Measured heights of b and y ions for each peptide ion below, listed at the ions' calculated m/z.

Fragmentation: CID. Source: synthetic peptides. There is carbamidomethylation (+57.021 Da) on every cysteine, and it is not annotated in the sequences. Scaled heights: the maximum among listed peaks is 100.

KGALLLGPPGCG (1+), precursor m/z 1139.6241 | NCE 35
370.245 , 2 "b4+"
390.144 , 10 "y4+"
483.329 , 10 "b5+"
487.197 , 100 "y5+"
544.218 , 35 "y6+"
596.413 , 60 "b6+"
653.434 , 46 "b7+"
657.302 , 16 "y7+"
750.487 , 16 "b8+"
770.387 , 10 "y8+"
847.540 , 4 "b9+"
883.471 , 4 "y9+"
904.561 , 13 "b10+"
954.508 , 2 "y10+"
1011.529 , 15 "y11+"
1064.592 , 61 "b11+"

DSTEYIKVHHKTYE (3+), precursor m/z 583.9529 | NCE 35
203.066 , 5 "b2+"
304.114 , 1 "b3+"
311.124 , 5 "y2+"
339.166 , 8 "y5++"
407.696 , 7 "y6++"
412.171 , 1 "y3+"
419.203 , 1 "b7++"
433.157 , 2 "b4+"
457.230 , 5 "y7++"
468.737 , 1 "b8++"
537.267 , 7 "b9++"
540.266 , 13 "y4+"
577.819 , 9 "y9++"
596.220 , 1 "b5+"
659.351 , 60 "y10++"
677.325 , 15 "y5+"
709.304 , 3 "b6+"
720.367 , 4 "b12++"
723.872 , 90 "y11++"
774.396 , 100 "y12++"
801.899 , 11 "b13++"
814.384 , 7 "y6+"
817.912 , 3 "y13++"
837.399 , 1 "b7+"
913.453 , 4 "y7+"
936.467 , 2 "b8+"
1041.548 , 2 "y8+"
1073.526 , 2 "b9+"
1154.632 , 1 "y9+"
1210.585 , 1 "b10+"
1317.695 , 1 "y10+"
1338.680 , 1 "b11+"

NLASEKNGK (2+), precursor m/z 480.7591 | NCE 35
147.113 , 4 "y1+"
204.134 , 6 "y2+"
228.134 , 65 "b2+"
288.161 , 3 "y5++"
299.171 , 36 "b3+"
318.177 , 17 "y3+"
322.174 , 3 "b6++"
331.677 , 4 "y6++"
367.196 , 36 "y7++"
379.196 , 3 "b7++"
386.203 , 26 "b4+"
423.738 , 36 "y8++"
446.272 , 30 "y4+"
515.246 , 4 "b5+"
575.315 , 18 "y5+"
643.341 , 6 "b6+"
662.347 , 100 "y6+"
733.384 , 95 "y7+"
757.384 , 4 "b7+"
814.405 , 11 "b8+"
846.468 , 1 "y8+"